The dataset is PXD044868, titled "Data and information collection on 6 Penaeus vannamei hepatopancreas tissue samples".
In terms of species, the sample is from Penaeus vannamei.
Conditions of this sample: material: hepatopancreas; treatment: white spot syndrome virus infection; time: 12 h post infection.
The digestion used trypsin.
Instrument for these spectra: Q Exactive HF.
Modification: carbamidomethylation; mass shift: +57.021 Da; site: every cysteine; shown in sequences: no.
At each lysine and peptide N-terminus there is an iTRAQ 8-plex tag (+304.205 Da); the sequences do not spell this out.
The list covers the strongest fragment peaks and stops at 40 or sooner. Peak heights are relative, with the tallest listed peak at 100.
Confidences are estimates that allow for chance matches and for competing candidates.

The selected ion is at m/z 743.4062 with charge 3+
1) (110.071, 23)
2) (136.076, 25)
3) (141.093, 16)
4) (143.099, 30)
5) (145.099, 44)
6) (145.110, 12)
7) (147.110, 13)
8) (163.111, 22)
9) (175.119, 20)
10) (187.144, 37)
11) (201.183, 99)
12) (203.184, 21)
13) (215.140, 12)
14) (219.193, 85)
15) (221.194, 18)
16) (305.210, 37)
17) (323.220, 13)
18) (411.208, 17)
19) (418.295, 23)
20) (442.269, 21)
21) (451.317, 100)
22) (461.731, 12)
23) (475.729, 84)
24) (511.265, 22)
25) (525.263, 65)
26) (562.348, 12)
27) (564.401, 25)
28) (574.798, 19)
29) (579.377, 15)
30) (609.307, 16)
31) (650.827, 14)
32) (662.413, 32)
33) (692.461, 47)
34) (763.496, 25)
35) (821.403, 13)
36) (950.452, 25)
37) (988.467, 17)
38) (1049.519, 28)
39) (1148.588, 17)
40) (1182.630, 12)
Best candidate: HYTDEVVSTEAGAIK
ID confidence: almost certain, 99%
PTMs: only the fixed ones; Chemical formula: C84[13C]14H158N24[15N]2O32; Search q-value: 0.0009; Source protein: Proteasome subunit alpha type (C7M84_007756, A0A3R7QBK5); Position in protein: 166-180; Organism: Penaeus vannamei; Neutral mass: 2227.197 Da; Order not shown by the fragments: Y2-D4, S8-E10, G12-A13
Ion assignments:
mz,ion
451.317,y_1
475.729,b_5²⁺
525.263,b_6²⁺
692.461,y_4
305.210,intact tag
1049.519,b_6
763.496,y_5
136.076,immonium Y
950.452,b_5
564.401,y_2
110.071,immonium H
442.269,b_1
574.798,b_7²⁺
411.208,b_4²⁺
1148.588,b_7
609.307,b_8-H2O²⁺
821.403,b_4